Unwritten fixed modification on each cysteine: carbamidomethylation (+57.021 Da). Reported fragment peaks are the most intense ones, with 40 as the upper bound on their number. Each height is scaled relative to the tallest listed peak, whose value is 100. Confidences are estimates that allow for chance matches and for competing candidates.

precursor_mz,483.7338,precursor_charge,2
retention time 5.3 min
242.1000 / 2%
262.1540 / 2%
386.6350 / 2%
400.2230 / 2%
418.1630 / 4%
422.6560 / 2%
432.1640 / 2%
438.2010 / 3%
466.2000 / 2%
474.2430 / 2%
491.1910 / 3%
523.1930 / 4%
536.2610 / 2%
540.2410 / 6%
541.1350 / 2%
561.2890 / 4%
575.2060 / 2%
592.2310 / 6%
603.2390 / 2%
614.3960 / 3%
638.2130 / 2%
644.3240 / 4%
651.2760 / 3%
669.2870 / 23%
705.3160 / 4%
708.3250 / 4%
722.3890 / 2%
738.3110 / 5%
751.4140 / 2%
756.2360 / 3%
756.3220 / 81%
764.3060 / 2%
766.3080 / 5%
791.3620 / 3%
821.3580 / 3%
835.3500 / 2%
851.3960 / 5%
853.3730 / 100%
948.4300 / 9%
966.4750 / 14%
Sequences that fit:
- LPSEYDSR - 99%
Chemical formula: C41H63N11O16
Theoretical neutral mass: 965.4454 Da
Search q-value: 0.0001
Source protein: 26S protease regulatory subunit 6A (AM587_10014379, W2HLE1)
Protein's organism: Phytophthora nicotianae
Residues whose order the peaks leave open: Y5-D6, S7-R8
Fragment assignments: 262.1540 y2; 540.2410 y4; 592.2310 internal-PSEYD; 651.2760 y5-H2O; 669.2870 y5; 705.3160 b6; 738.3110 y6-H2O; 756.3220 y6; 835.3500 y7-H2O; 853.3730 y7

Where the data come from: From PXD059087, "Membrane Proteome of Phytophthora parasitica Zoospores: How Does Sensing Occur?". In terms of species, the sample is from Phytophthora nicotianae. Sample conditions: material: zoospore flagella membrane fraction; time: zoospore stage; medium: V8 liquid medium, then 2% water agar for 7 days, zoospores released in water; extract: membrane-enriched (Mem-PER), SDS-PAGE gel band in-gel tryptic digest. The protease used was trypsin. The instrument used was timsTOF Pro.